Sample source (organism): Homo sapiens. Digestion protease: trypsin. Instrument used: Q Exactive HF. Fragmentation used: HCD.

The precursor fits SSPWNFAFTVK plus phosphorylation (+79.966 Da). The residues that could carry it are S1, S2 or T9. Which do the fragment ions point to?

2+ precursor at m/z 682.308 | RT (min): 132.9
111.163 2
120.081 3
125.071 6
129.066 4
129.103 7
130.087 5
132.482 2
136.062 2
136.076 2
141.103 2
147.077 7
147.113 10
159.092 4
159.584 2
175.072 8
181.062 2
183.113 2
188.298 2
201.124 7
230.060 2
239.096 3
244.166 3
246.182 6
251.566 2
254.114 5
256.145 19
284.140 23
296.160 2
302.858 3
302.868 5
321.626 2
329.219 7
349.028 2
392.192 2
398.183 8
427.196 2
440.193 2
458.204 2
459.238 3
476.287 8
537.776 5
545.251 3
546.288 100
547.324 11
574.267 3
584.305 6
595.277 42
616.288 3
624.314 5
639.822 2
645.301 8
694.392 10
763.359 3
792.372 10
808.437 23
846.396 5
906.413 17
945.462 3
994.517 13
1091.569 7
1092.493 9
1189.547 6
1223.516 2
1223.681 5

What is seen for y9²⁺ at 595.277, y6 at 792.372 and y7 at 906.413 fits T9 and does not fit S2. For y9²⁺ at 595.277, y6 at 792.372 and y7 at 906.413, T9 gives a match and placement on S1 gives none. The position is T9, as in SSPWNFAFT(ph)VK.

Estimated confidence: 0.99
Fragment ions: 546.29 y9-H3PO4²⁺, 595.28 y9²⁺, 284.14 PW internal, 808.44 y7-H3PO4, 256.15 PW-CO internal, 906.41 y7, 994.52 y8-H3PO4, 547.32 y5-H3PO4, 147.11 y1, 694.39 y6-H3PO4, 792.37 y6, 1092.49 y8, 398.18 PWN internal, 175.07 b2, 645.30 y5, 476.29 y4-H3PO4, 1091.57 y9-H3PO4, 147.08 a2, 329.22 y3-H3PO4, 129.10 y1-H2O, 246.18 y2, 1189.55 y9, 254.11 b3-H2O, 130.09 y1-NH3, 159.09 immonium W, 574.27 y4, 763.36 PWNFAF internal, 120.08 immonium F, 616.29 PWNFA internal, 545.25 PWNF internal, 440.19 b4-H2O, 458.20 b4, 427.20 y3